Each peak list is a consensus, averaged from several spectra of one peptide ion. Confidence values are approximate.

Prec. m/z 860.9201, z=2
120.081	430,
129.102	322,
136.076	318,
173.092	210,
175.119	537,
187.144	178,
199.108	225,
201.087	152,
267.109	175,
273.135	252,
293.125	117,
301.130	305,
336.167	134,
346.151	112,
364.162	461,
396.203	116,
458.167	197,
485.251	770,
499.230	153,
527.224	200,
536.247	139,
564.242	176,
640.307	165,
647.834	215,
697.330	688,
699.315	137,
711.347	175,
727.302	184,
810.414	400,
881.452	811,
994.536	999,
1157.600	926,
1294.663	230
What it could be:
#1 AEPEHYLALPDFYR | 0.99
Mods: none | Elemental formula: C81H113N19O23 | Intensity explained: 86% | Backbone bonds with an ion: 9 of 13 | Protein: Methionine aminotransferase (ybdL, P77806) | Protein's organism: Escherichia coli | Residues the ladder does not order: A1-E2, P3-E4, P10-D11, F12-Y13
What each peak is: F immonium = 120.08, Y immonium = 136.08, a2 = 173.09, y1 = 175.12, b2 = 201.09, EH internal = 267.11, HY-CO internal = 273.14, HY internal = 301.13, PEH-H2O internal = 346.15, PEH internal = 364.16, y3 = 485.25, PEHY internal = 527.22, a5 = 536.25, b5 = 564.24, PEHYL internal = 640.31, y10++ = 647.83, y5 = 697.33, a6 = 699.32, PEHYLA internal = 711.35, b6 = 727.30, y6 = 810.41, y7 = 881.45, y8 = 994.54, y9 = 1157.60, y10 = 1294.66

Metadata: The sample under study is from Escherichia coli. How were the ions fragmented? By HCD.